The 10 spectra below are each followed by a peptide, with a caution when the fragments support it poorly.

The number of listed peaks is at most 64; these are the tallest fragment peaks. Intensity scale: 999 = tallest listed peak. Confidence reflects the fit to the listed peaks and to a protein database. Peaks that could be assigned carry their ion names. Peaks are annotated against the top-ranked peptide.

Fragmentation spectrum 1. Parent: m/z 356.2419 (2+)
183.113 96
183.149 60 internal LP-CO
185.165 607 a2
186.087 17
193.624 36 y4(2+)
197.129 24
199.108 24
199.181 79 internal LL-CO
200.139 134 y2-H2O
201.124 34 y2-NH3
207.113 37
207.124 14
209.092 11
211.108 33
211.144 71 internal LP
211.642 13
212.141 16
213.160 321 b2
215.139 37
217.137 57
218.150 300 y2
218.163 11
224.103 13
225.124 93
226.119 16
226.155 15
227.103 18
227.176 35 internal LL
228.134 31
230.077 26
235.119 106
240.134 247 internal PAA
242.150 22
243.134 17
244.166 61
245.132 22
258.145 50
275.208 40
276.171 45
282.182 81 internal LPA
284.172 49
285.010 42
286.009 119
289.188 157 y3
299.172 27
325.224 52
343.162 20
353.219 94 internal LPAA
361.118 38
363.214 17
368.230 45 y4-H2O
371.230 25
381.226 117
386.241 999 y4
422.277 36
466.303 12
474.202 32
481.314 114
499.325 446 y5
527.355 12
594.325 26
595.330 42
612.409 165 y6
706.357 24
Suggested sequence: VLLPAAK
Confidence: 0.70
Other candidates: VILPAAK - 0.15
Mass alone cannot separate the I and L versions.
Precursor neutral mass: 710.469 Da

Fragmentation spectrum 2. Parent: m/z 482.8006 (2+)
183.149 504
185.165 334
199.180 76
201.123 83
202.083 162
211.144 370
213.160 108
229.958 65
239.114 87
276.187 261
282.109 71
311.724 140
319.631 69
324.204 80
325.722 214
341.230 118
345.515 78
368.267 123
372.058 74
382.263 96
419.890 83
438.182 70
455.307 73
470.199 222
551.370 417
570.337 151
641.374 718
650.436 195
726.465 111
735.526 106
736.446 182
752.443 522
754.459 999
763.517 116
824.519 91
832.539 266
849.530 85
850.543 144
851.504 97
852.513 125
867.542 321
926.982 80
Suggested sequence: no confident match
Precursor neutral mass: 963.587 Da

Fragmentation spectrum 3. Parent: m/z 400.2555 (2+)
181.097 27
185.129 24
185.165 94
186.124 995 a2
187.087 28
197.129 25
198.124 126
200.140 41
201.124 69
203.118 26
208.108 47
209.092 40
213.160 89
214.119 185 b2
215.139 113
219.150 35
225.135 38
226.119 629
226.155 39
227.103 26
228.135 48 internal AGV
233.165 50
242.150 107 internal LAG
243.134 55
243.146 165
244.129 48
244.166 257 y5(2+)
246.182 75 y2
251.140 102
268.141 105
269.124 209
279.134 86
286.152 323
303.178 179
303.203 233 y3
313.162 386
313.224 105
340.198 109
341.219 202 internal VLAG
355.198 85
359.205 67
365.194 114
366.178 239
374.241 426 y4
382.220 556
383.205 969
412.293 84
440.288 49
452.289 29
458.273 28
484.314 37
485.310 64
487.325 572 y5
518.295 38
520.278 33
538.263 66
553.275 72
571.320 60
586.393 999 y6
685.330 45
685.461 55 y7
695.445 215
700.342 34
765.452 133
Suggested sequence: NVVLAGVK
Confidence: 0.90
Species: Saccharomyces cerevisiae
Precursor neutral mass: 798.496 Da
Residues the ladder does not order: V7-K8

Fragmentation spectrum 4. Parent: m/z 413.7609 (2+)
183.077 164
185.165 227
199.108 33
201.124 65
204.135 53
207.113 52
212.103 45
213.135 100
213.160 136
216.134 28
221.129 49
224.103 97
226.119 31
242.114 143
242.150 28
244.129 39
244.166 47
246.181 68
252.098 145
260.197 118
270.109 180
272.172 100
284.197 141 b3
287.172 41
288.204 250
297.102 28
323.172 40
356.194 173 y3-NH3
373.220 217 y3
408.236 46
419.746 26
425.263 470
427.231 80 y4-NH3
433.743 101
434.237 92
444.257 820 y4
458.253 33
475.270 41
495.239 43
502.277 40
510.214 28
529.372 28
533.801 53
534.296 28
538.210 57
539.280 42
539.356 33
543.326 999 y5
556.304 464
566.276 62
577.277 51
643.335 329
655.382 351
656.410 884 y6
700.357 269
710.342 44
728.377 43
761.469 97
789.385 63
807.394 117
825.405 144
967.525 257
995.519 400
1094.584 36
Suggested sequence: AVIVAPTR
Confidence: 0.85
Species: Saccharomyces cerevisiae
Precursor neutral mass: 825.507 Da
Residues the ladder does not order: A1-V2, P6-R8

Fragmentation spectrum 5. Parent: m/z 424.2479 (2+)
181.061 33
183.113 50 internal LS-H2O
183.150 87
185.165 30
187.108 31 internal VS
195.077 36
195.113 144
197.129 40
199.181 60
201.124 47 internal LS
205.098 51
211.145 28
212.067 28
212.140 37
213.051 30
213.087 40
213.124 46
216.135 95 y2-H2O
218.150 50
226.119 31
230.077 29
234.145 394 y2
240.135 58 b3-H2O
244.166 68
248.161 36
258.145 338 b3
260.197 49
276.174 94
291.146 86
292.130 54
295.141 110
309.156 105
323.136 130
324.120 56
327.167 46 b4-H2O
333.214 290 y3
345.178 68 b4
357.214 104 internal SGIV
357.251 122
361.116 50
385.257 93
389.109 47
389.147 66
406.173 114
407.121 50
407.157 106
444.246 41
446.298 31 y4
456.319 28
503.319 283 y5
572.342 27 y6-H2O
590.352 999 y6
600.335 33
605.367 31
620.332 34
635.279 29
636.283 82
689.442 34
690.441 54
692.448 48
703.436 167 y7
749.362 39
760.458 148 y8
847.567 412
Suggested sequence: SGLSGIVSK
Confidence: 0.98
Species: Saccharomyces cerevisiae
Precursor neutral mass: 846.481 Da
Residues the ladder does not order: S8-K9

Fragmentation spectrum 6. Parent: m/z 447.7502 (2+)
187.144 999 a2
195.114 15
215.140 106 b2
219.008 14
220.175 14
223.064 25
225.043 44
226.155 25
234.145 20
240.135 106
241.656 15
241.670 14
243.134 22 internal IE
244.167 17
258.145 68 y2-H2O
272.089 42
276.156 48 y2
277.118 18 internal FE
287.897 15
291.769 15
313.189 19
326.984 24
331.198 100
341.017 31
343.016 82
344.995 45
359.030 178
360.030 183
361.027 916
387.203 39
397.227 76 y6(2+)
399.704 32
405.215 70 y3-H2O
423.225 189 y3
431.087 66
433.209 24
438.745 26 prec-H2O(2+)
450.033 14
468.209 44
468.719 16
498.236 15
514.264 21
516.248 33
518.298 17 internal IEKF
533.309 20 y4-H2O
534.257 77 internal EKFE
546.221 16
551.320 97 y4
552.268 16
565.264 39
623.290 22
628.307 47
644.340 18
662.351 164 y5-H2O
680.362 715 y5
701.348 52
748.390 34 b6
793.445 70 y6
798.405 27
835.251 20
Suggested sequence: TIEKFEK
Confidence: 0.95
Species: Saccharomyces cerevisiae
Precursor neutral mass: 893.486 Da
Residues the ladder does not order: none

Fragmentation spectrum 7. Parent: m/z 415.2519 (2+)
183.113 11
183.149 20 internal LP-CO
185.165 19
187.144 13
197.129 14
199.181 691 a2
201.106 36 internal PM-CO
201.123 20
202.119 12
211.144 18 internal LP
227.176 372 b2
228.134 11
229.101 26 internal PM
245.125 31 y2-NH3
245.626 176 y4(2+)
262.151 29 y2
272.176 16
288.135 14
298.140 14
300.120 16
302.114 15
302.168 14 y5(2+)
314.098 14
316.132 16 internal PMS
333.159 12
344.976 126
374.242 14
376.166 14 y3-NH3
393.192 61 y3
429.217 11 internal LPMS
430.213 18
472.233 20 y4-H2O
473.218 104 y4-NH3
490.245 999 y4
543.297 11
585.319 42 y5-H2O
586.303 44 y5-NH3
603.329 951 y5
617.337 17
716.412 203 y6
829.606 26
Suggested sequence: IILPMSR
Confidence: 0.90
Species: Saccharomyces cerevisiae
Precursor neutral mass: 828.489 Da
Residues the ladder does not order: S6-R7

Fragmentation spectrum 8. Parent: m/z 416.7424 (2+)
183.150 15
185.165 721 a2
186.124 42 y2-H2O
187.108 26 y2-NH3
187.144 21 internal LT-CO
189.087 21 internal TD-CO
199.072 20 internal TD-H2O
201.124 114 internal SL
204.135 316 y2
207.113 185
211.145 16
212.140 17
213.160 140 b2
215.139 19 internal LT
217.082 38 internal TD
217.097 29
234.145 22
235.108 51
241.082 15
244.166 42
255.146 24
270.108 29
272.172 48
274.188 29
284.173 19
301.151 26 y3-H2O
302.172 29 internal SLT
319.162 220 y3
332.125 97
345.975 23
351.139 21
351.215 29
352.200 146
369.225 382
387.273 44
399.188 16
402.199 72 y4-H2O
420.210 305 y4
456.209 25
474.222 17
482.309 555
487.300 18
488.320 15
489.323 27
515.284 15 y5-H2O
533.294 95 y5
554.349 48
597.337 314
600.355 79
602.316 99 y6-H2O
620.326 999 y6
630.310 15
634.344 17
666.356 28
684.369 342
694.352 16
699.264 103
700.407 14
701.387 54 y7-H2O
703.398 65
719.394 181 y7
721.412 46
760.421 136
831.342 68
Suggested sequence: LVSLTDGK
Confidence: 0.98
Species: Saccharomyces cerevisiae
Precursor neutral mass: 831.470 Da
Residues the ladder does not order: G7-K8

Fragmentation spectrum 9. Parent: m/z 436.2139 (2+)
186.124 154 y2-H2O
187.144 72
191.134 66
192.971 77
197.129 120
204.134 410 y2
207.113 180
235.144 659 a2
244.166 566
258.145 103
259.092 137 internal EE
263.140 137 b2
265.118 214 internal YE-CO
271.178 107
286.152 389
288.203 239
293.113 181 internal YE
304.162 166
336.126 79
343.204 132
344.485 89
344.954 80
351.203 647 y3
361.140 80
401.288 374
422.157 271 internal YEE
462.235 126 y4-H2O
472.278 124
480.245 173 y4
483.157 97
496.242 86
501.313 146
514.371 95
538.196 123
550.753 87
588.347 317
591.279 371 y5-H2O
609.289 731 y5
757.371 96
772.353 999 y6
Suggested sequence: VYEEFGK
Confidence: 0.95
Species: Saccharomyces cerevisiae
Precursor neutral mass: 870.413 Da
Residues the ladder does not order: G6-K7

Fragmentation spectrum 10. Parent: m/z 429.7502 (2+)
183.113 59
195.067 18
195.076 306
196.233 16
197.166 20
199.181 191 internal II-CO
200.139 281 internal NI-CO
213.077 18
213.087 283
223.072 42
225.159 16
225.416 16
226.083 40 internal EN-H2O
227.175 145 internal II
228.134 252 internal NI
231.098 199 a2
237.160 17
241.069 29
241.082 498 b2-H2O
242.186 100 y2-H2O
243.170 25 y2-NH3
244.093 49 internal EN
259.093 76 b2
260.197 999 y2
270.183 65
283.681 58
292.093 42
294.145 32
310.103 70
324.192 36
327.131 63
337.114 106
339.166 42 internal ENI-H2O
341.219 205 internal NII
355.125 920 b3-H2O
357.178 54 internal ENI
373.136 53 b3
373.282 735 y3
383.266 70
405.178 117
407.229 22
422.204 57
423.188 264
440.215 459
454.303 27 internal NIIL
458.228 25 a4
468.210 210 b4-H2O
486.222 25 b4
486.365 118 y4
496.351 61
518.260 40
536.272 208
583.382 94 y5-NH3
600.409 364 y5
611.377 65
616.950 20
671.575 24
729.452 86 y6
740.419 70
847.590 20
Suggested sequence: EENIILK
Confidence: 0.90
Species: Saccharomyces cerevisiae
Precursor neutral mass: 857.486 Da
Residues the ladder does not order: L6-K7

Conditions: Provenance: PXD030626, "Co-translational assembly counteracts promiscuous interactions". The sample was sourced from Saccharomyces cerevisiae. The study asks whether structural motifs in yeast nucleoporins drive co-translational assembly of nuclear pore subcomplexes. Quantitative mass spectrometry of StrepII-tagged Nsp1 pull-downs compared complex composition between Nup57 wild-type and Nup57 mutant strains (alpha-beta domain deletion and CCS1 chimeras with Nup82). Strep-Tactin affinity pull-down eluates reduced (TCEP), alkylated (IAA), S-trap tryptic digestion, OASIS desalting; nano-LC C18 (50 cm) 90 min gradient, data-dependent HCD on Orbitrap Fusion Lumos. Protein cleavage by trypsin. Spectra from Orbitrap Fusion Lumos. These are deconvoluted peaks, so an ion of higher charge, the precursor included, can appear at its 1+ m/z.